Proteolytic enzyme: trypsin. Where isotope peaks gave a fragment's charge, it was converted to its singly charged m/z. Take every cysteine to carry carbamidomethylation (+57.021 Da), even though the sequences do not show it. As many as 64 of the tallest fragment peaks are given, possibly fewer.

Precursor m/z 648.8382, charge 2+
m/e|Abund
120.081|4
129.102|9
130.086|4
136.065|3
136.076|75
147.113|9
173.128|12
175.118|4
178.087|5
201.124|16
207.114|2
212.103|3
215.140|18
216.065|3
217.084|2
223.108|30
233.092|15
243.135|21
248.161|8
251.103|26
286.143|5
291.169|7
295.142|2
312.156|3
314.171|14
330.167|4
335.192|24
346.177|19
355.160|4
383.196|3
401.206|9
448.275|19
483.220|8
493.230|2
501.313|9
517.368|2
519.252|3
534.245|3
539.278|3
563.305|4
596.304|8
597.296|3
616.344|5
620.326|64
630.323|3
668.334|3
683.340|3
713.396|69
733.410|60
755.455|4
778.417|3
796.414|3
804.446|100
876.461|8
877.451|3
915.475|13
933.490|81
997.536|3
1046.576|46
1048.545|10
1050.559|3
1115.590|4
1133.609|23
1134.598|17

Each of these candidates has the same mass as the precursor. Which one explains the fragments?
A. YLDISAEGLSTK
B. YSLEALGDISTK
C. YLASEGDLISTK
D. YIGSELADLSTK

Chosen: B (YSLEALGDISTK).

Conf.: high
Fragment annotation: y1-18 (129.10), y1-17 (130.09), imm Y (136.08), y1 (147.11), internal-SL-28 (173.13), internal-SL (201.12), internal-LE-28 (215.14), a2 (223.11), b2-18 (233.09), internal-LE (243.14), y2 (248.16), b2 (251.10), internal-LGD (286.14), internal-SLE-18 (312.16), internal-LEA (314.17), internal-SLE (330.17), y3 (335.19), b3-18 (346.18), internal-SLEA (401.21), y4 (448.28), b4 (493.23), y5 (563.31), y6 (620.33), y7 (733.41), y8 (804.45), y9-18 (915.48), y9 (933.49), y10 (1046.58), y11-18 (1115.59), y11 (1133.61)